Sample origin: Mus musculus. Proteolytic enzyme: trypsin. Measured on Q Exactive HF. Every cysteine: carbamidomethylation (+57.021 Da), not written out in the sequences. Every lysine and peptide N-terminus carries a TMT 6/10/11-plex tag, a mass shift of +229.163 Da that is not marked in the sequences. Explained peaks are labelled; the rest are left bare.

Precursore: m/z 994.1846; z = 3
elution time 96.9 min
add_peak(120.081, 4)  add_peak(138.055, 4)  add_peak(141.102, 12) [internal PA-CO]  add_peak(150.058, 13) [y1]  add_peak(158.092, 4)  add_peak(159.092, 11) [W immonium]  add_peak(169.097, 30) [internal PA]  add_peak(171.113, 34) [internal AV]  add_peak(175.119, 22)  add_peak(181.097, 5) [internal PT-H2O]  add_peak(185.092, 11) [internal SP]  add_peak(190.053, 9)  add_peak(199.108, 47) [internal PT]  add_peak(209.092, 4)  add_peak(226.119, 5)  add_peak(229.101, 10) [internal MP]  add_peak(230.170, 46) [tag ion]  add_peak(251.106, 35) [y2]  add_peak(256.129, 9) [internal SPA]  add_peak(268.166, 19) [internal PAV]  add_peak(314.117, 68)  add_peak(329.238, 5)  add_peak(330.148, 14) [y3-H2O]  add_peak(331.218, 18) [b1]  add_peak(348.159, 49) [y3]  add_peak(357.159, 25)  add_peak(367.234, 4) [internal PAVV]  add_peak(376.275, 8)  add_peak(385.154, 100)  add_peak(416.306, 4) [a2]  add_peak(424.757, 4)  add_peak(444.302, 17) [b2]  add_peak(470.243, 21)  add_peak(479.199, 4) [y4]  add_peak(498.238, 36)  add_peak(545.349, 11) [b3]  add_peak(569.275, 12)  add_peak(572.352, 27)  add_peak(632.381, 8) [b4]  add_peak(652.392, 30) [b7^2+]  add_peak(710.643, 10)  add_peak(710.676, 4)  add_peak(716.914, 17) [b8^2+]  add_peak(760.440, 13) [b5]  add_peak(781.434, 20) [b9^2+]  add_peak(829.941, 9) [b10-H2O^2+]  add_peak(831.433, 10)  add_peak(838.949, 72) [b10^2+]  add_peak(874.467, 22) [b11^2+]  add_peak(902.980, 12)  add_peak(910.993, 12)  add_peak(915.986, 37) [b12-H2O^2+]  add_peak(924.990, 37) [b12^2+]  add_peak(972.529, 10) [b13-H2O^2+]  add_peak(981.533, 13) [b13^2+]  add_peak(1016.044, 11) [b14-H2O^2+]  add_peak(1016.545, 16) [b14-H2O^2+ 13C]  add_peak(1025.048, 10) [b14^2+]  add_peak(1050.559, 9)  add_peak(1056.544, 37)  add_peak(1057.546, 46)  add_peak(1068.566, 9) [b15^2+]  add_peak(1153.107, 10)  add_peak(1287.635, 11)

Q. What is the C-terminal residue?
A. Residue: methionine (M).

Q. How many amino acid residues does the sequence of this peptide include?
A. Residue count: 23.

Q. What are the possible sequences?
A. TITSQWKEEDATLSSPAVVMPTM
Conf.: 99%

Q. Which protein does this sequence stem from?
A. Methylmalonate-semialdehyde/malonate-semialdehyde dehydrogenase [acylating], mitochondrial (Aldh6a1, Q9EQ20), residues 511 to 533.

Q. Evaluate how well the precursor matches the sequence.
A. From the calculated m/z, 994.1852, an error of -0.6 ppm follows.

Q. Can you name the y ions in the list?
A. y1, y2, y3 and y4.

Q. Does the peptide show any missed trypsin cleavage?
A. The number of missed sites is 1: after K7.